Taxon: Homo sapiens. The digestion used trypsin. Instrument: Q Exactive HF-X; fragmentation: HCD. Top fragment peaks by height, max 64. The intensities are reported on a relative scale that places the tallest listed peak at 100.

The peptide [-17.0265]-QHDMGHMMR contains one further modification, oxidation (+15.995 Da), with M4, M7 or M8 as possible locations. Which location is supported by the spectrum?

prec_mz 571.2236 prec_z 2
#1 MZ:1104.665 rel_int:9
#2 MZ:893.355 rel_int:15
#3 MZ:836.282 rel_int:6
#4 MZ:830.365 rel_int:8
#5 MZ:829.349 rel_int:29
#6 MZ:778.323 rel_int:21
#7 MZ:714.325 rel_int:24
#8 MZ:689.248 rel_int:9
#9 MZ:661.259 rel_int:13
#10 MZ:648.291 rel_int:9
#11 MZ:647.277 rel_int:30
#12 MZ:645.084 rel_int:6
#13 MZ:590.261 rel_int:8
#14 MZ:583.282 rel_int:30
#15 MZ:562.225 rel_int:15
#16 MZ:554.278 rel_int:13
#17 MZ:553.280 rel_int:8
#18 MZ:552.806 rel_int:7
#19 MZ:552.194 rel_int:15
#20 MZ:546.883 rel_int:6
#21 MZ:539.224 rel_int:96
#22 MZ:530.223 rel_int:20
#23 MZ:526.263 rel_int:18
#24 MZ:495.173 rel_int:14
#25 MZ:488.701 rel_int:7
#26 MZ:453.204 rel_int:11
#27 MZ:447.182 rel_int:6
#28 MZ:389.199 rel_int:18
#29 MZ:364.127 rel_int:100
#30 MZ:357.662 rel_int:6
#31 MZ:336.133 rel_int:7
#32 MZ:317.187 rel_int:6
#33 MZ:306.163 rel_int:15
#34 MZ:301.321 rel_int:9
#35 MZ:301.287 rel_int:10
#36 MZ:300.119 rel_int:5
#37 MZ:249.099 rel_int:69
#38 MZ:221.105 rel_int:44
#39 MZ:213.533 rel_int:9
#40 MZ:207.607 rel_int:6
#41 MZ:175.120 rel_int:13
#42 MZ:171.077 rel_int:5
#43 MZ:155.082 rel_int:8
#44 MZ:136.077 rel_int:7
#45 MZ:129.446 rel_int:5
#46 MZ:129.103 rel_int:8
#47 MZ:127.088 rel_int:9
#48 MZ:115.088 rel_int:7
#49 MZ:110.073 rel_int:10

The modification must be on M7, not on M8, to fit y2+ at 306.163 and b7+ at 836.282. Placement on M7 fits b4+ at 495.173, b5+ at 552.194 and y5+ at 647.277; placement on M4 does not. M7 is the site: [-17.0265]-QHDMGHM[+15.9949]MR.

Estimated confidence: strong
Not ruled out: [-17.0265]-QHDMGHMM[+15.9949]R, very weak
Identified fragments, taking the likeliest candidate:
175.12	y1+
306.16	y2+
453.20	y3+
590.26	y4+
647.28	y5+
778.32	y6+
893.36	y7+
447.18	y7++
249.10	b2+
364.13	b3+
495.17	b4+
552.19	b5+
689.25	b6+
836.28	b7+
389.20	y3-CH4SO+
526.26	y4-CH4SO+
583.28	y5-CH4SO+
714.33	y6-CH4SO+
829.35	y7-CH4SO+
221.11	a2+
336.13	a3+
661.26	a6+
539.22	precursor-CH4SO++
562.23	precursor-H2O++
110.07	immonium H